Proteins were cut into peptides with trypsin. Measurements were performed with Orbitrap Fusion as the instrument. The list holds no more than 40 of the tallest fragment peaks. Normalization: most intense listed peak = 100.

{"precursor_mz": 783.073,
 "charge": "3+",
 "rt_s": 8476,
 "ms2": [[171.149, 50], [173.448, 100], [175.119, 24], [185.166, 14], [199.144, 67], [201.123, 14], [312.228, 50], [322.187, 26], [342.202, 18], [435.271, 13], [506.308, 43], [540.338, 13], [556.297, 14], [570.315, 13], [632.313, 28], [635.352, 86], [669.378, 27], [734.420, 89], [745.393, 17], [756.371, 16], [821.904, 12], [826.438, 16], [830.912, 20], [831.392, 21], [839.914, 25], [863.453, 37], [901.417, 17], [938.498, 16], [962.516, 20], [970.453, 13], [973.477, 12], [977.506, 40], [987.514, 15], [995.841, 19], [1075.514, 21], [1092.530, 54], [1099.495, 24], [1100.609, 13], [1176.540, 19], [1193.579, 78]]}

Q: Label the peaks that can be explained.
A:
  175.119 y1+ +R
  322.187 y2+ +F
  435.271 y3+ +L
  506.308 y4+ +A
  635.352 y5+ +E
  734.420 y6+ +V
  863.453 y7+ +E
  977.506 y8+ +N
  1092.530 y9+ +D
  1193.579 y10+ +T
  839.914 y15++
  199.144 b2+ +VV
  312.228 b3+ +I
  540.338 b5+ +LD
  669.378 b6+ +E
  1176.540 y10-NH3+
  830.912 y15-H2O++
  171.149 a2+
  201.123 internal-SL
  342.202 internal-ILD

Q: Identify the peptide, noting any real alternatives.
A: VVILDEPTSSLTDNEVEALFR [99%]